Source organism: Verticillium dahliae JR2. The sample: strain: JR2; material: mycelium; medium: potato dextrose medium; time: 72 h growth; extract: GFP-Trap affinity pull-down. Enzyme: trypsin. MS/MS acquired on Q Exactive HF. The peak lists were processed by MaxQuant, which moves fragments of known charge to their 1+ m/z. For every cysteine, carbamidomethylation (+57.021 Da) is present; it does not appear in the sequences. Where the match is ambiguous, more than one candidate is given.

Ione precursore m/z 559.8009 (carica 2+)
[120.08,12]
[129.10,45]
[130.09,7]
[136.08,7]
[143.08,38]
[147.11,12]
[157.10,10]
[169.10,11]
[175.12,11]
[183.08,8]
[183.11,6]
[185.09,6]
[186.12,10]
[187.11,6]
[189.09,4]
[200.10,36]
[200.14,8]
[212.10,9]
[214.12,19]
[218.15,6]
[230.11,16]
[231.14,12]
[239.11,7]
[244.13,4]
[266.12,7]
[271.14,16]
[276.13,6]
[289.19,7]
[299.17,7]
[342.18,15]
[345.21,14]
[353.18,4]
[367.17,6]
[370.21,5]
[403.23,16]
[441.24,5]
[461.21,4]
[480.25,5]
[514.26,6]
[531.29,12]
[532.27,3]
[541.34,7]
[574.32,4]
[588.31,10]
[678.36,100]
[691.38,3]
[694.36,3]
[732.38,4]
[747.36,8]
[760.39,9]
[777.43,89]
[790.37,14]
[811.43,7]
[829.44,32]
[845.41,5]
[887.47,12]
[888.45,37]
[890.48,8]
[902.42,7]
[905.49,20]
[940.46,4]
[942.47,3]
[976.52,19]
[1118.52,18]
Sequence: AAAQVFQNAAK - 99%
Molecular formula: C49H79N15O15
Calculated monoisotopic mass: 1117.5880 Da
Precursor error: -0.7 ppm
Share of listed intensity explained: 65%
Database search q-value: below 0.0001
Measured neutral mass: 1117.587 Da
Residues the ladder does not order: none
Matched peaks: {"immonium F": 120.08, "y1-H2O": 129.10, "y1-NH3": 130.09, "b2": 143.08, "y1": 147.11, "a3": 186.12, "AQ internal": 200.10, "y2-H2O": 200.14, "b3": 214.12, "y2": 218.15, "AAQ internal": 271.14, "FQ internal": 276.13, "y3": 289.19, "AQV internal": 299.17, "b4": 342.18, "AAQV internal": 370.21, "y4": 403.23, "b5": 441.24, "y9-NH3(2+)": 480.25, "y5-NH3": 514.26, "y5": 531.29, "b6": 588.31, "y6": 678.36, "y7": 777.43, "y8-NH3": 888.45, "y8": 905.49, "y9": 976.52}